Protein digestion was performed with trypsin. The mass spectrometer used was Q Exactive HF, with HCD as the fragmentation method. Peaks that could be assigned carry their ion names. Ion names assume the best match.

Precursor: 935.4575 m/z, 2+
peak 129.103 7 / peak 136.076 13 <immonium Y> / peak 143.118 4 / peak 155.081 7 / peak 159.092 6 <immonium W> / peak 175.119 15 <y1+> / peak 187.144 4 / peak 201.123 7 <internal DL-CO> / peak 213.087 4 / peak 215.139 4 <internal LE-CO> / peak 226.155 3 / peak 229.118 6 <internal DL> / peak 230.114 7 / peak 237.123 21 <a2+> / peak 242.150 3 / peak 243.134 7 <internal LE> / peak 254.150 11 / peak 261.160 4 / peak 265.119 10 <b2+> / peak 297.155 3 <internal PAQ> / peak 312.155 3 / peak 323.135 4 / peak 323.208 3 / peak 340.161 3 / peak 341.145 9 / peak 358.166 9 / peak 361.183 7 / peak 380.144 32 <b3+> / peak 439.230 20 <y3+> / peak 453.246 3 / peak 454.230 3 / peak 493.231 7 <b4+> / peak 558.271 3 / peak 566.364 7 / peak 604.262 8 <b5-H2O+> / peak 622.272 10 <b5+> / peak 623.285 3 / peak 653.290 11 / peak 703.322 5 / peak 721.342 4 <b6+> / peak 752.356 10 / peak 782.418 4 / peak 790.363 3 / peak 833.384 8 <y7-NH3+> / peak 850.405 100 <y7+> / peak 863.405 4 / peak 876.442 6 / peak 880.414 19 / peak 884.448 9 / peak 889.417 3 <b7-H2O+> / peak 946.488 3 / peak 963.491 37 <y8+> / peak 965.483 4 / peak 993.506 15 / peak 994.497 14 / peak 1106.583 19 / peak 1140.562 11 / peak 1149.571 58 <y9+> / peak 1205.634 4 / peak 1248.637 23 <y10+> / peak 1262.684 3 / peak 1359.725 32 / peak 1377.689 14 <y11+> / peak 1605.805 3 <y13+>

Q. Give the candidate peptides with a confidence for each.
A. TYDLEVWLPAQDTYR (99%)